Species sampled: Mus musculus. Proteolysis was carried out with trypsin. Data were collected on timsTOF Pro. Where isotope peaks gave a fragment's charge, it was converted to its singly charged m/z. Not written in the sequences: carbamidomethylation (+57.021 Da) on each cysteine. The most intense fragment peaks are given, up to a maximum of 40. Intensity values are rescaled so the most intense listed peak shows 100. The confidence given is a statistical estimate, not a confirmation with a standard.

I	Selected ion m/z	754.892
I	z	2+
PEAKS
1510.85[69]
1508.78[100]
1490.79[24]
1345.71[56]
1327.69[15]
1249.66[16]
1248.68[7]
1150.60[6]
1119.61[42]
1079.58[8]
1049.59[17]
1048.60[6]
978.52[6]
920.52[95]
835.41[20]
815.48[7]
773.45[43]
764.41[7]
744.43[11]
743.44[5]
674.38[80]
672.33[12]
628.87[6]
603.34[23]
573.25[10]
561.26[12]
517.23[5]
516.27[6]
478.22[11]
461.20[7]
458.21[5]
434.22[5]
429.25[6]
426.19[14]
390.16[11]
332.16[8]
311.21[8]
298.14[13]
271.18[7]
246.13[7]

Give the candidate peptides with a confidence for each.
YPEAQFVASDILR
Estimated confidence: 0.99

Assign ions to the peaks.
271.18 y2-NH3
298.14 PEA internal
390.16 b3
426.19 PEAQ internal
461.20 b4
516.27 y9-NH3^2
603.34 y5
672.33 PEAQFV internal
674.38 y6
773.45 y7
920.52 y8
1119.61 y10
1327.69 y12-H2O
1345.71 y12
1508.78 parent

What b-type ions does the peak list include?
b3 and b4.

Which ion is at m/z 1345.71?
The annotation at m/z 1345.71 is y12, which stands for the last 12 residues (PEAQFVASDILR), charge 1+.